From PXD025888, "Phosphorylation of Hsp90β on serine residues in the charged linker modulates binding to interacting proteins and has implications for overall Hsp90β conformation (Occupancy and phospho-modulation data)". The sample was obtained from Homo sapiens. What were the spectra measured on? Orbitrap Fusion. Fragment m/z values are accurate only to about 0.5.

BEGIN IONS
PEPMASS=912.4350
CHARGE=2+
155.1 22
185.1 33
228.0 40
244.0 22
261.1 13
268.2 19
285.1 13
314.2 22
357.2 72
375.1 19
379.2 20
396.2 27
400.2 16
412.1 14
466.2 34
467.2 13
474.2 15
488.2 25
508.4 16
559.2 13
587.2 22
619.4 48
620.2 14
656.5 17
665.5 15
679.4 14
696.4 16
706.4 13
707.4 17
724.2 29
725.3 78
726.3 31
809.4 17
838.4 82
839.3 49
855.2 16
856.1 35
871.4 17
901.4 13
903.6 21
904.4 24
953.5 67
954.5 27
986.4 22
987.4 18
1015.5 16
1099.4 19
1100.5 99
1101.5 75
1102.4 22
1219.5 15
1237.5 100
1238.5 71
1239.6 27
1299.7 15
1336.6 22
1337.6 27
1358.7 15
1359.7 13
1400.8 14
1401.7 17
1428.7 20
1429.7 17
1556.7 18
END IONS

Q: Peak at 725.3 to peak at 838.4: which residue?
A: Observed 113.1, residue mass 113.1, matched to leucine or isoleucine (L/I).

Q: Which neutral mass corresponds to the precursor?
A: The value is 1822.855 Da, the product of (m/z − 1.00728) and 2.

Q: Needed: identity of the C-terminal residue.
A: Residue: arginine (R).

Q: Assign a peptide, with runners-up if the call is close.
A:
- INEMVHFDLPGQEER[Label:13C(6)15N(4)] [very strong]

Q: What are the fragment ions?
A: 185.1 [y1]; 228.0 [b2]; 314.2 [y2]; 357.2 [b3]; 488.2 [b4]; 559.2 [a5]; 587.2 [b5]; 619.4 [y10 2+]; 696.4 [a6]; 706.4 [b6-H2O]; 707.4 [b6-NH3 or y6-H2O]; 724.2 [b6]; 725.3 [y6]; 726.3 [y6 isotope]; 838.4 [y7]; 839.3 [y7 isotope]; 856.1 [y14 2+]; 871.4 [b7]; 903.6 [precursor-H2O 2+]; 953.5 [y8]; 954.5 [y8 isotope]; 986.4 [b8]; 987.4 [b8 isotope]; 1099.4 [b9]; 1100.5 [y9]; 1101.5 [y9 isotope]; 1219.5 [y10-H2O]; 1237.5 [y10]; 1238.5 [y10 isotope]; 1336.6 [y11]

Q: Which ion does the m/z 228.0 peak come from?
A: The identity of the m/z 228.0 peak is b2: the first 2 residues (IN), charge 1+.

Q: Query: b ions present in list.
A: b2, b3, b4, b5, b6, b7, b8 and b9.

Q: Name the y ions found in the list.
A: y1, y2, y6, y7, y8, y9, y10, y11 and y14.